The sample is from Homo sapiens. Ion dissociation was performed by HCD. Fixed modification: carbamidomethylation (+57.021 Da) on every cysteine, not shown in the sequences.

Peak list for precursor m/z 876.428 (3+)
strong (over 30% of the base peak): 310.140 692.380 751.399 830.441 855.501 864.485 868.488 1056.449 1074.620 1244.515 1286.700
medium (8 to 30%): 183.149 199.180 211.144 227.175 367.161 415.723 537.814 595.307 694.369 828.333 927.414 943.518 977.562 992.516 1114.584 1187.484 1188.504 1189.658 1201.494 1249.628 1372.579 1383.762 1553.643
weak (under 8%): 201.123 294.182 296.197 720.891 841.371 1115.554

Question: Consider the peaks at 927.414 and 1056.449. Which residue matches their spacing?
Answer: The gap equals 129.035 and corresponds to glutamate (E), which has a residue mass of 129.043.

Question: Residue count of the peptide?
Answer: 23 amino acid residues.

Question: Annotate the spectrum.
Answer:
int PI-28: 183.149
int IL-28: 199.180
int VT: 201.123
int PI: 211.144
int IL: 227.175
y2: 294.182
int PPD: 310.140
int GPPD: 367.161
y10^2: 537.814
y5: 595.307
y13^2: 692.380
y6: 694.369
y14^2: 720.891
y7: 751.399
b6: 828.333
y8: 864.485
b7: 927.414
y9: 977.562
b8: 1056.449
y10: 1074.620
b9: 1187.484
y11: 1189.658
b10: 1244.515
y12: 1286.700
y13: 1383.762
b13: 1553.643

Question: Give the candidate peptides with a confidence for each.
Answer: [Carbamyl]-SSWWTHVEMGPPDPILGVTEAFK, probability 99%